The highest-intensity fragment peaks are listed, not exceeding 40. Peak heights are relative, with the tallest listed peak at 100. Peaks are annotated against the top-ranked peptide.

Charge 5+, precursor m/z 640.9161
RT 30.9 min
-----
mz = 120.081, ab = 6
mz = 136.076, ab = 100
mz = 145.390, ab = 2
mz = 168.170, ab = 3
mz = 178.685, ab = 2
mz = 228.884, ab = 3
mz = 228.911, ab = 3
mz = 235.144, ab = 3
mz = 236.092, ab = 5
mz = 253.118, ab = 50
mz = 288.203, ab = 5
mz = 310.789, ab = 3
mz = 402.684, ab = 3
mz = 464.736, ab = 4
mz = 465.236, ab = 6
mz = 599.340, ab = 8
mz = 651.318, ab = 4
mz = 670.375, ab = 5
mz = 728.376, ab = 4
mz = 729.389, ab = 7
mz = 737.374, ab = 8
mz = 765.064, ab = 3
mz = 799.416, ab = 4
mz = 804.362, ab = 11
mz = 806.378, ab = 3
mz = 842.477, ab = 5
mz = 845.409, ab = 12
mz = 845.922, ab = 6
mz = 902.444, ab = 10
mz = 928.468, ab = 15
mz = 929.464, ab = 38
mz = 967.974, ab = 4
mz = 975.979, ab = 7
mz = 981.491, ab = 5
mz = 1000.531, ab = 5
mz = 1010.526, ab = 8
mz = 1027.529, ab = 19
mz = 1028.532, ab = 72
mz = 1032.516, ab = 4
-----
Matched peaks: 288.203 -> y2, 806.378 -> y6, 737.374 -> y12 2+, 845.409 -> y14 2+, 902.444 -> y15 2+, 975.979 -> y16 2+, 1032.516 -> y17 2+, 804.362 -> b6, 402.684 -> b6 2+, 728.376 -> y12-H2O 2+, 120.081 -> immonium F, 136.076 -> immonium Y
Call: RFENEQVYALFNSEESPVRVEHHDLR - highly likely, 90%
Modified residues: none
Precursor mass error: +0.2 ppm
Explained intensity: 37%
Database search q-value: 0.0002
Organism: Eubacterium maltosivorans
Order not fixed by the main ion series: R1-Q6, V7-A9, S13-E14, E15-V20, E21-D24, L25-R26

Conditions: Sample source (organism): Eubacterium maltosivorans. Experimental condition: material: cells; medium: basal medium with 2.5 g/L peptone and 2.5 g/L yeast extract; time: late exponential phase. Cleaved with trypsin. For these measurements the instrument was Orbitrap Exploris 480 and fragmentation was done by HCD.